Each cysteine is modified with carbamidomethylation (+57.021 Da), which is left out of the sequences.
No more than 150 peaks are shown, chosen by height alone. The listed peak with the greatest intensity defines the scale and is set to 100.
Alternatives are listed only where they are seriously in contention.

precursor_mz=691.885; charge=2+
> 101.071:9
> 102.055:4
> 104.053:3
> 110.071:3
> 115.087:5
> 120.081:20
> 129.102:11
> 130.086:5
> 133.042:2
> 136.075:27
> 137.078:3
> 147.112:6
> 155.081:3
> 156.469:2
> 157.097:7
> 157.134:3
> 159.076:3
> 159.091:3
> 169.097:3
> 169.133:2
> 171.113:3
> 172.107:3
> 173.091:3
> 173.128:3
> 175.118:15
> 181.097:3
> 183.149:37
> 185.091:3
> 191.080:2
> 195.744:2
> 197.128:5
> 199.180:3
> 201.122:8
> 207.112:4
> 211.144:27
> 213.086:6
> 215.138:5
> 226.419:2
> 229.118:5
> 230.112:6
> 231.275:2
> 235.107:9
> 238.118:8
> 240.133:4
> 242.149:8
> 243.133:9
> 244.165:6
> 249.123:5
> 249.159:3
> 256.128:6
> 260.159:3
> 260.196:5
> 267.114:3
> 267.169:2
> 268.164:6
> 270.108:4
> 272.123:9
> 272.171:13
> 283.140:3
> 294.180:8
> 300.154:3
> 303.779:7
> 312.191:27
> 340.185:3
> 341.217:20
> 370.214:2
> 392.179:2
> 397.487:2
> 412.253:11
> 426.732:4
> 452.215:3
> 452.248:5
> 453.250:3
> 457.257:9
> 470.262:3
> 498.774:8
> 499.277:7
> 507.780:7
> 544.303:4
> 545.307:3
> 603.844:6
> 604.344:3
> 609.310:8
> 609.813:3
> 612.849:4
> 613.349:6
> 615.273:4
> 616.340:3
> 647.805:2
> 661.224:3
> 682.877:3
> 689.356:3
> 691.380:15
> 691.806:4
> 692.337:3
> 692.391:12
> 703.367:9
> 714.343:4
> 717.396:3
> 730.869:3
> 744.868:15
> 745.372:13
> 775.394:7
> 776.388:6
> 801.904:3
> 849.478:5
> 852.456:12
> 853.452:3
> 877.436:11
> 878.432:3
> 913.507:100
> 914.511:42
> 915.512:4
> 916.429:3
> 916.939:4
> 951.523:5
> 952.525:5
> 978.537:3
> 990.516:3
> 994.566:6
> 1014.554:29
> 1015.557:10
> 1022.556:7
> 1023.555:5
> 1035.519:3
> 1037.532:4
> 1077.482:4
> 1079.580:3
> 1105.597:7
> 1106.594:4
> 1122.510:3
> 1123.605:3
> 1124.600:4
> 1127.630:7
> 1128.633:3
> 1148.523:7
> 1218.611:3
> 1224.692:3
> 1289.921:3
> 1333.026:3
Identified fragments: 175.118 -> y1; 616.340 -> y5; 703.367 -> y6; 913.507 -> y8; 457.257 -> y8²⁺; 1014.554 -> y9; 507.780 -> y9²⁺; 1127.630 -> y10; 1224.692 -> y11; 612.849 -> y11²⁺; 159.076 -> b2; 256.128 -> b3; 470.262 -> b5; 498.774 -> y9-H2O²⁺; 603.844 -> y11-H2O²⁺; 238.118 -> b3-H2O; 452.248 -> b5-H2O; 682.877 -> parent-H2O²⁺; 294.180 -> internal-TPL-H2O; 312.191 -> internal-TPL; 101.071 -> immonium Q; 102.055 -> immonium E; 453.250 -> b5-H2O isotope; 499.277 -> y9-H2O²⁺ isotope; 604.344 -> y11-H2O²⁺ isotope; 914.511 -> y8 isotope; 915.512 -> y8 2nd isotope; 1015.557 -> y9 isotope; 1128.633 -> y10 isotope
What it could be: {"GTPLTPISQIAER": "99%"}
Calculated mass: 1381.7565 Da | Intensity explained: 35% | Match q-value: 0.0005 | From protein: Uncharacterized protein LOC116296380 (LOC116296380, A0A6P8HY26)

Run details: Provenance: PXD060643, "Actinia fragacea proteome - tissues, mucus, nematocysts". The sample under study is from Actinia fragacea. Sample conditions: material: nematocysts; extract: SDT buffer protein extract, trypsin digest. Protease: trypsin. Data were collected on Q Exactive HF.